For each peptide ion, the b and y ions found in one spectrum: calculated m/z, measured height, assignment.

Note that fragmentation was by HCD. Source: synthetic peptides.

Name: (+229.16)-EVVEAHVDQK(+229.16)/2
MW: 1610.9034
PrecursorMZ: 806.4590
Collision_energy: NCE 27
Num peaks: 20
359.213 24 b1
376.276 15 y1
458.281 27 b2
504.334 100 y2
557.350 29 b3
577.822 3 y8++
618.825 2 b9++
619.361 29 y3
627.356 9 y9++
686.392 40 b4
718.430 23 y4
757.429 38 b5
855.489 39 y5
894.488 25 b6
926.526 34 y6
993.557 19 b7
1055.568 24 y7
1108.584 85 b8
1154.637 21 y8
1253.705 18 y9

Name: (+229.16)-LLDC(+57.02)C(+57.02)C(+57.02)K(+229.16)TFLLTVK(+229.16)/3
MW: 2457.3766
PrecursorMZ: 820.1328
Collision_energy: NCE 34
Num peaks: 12
343.254 50 b1
376.276 100 y1
456.338 25 b2
475.344 25 y2
571.365 100 b3
576.392 50 y3
689.476 50 y4
755.385 25 b8++
802.560 25 y5
828.919 50 b9++
885.461 25 b10++
944.517 25 y11++

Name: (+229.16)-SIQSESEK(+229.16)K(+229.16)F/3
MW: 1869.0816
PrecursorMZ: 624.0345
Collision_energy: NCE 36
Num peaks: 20
166.086 10 y1
317.202 60 b1
430.286 53 b2
440.805 52 y3++
505.326 14 y4++
523.344 28 y2
548.842 81 y5++
558.345 53 b3
613.363 14 y6++
645.377 26 b4
656.879 53 y7++
674.380 29 b8++
720.909 88 y8++
774.419 100 b5
777.451 71 y9++
861.452 19 b6
880.602 16 y3
990.494 41 b7
1096.677 19 y5
1312.751 17 y7

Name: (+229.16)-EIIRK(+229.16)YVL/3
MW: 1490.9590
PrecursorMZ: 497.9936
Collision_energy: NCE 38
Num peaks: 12
132.102 21 y1
231.170 19 y2
359.213 53 b1
371.245 23 b4++
454.300 45 y5++
472.297 100 b2
510.842 21 y6++
567.384 53 y7++
585.381 26 b3
631.405 4 b6++
741.482 6 b4
751.492 13 y4

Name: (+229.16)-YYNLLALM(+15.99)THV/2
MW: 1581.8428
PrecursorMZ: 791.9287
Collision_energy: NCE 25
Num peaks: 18
255.145 73 y2
356.193 38 y3
393.234 12 b1
503.228 18 y4
556.297 5 b2
616.312 13 y5
670.340 6 b3
687.349 17 y6
733.389 100 b10++
800.433 6 y7
896.508 25 b5
913.518 3 y8
967.545 36 b6
1027.560 3 y9
1080.629 28 b7
1190.624 4 y10
1227.665 24 b8
1328.712 26 b9

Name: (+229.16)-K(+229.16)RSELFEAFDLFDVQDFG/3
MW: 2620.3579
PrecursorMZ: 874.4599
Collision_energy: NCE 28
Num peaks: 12
223.108 22 y2
466.193 15 y4
674.903 10 b7++
710.422 15 b8++
783.956 10 b9++
841.469 52 b10++
898.011 45 b11++
971.546 26 b12++
1029.059 100 b13++
1078.593 49 b14++
1142.623 18 b15++
1200.136 40 b16++

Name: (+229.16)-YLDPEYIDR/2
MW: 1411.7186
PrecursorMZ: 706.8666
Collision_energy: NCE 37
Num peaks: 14
175.119 47 y1
290.146 3 y2
393.234 22 b1
403.230 2 y3
506.318 10 b2
566.293 14 y4
621.345 70 b3
718.397 2 b4
792.389 100 y6
847.440 18 b5
907.416 2 y7
1010.503 5 b6
1020.500 3 y8
1238.614 3 b8

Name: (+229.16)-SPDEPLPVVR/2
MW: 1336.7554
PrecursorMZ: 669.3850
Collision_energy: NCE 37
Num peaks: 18
175.119 64 y1
274.187 7 y2
317.202 85 b1
373.256 1 y3
470.309 21 y4
511.287 3 y9++
529.282 87 b3
583.393 3 y5
658.325 71 b4
680.445 98 y6
755.377 12 b5
809.488 100 y7
868.461 65 b6
924.515 9 y8
965.514 3 b7
1021.568 77 y9
1064.583 15 b8
1163.651 13 b9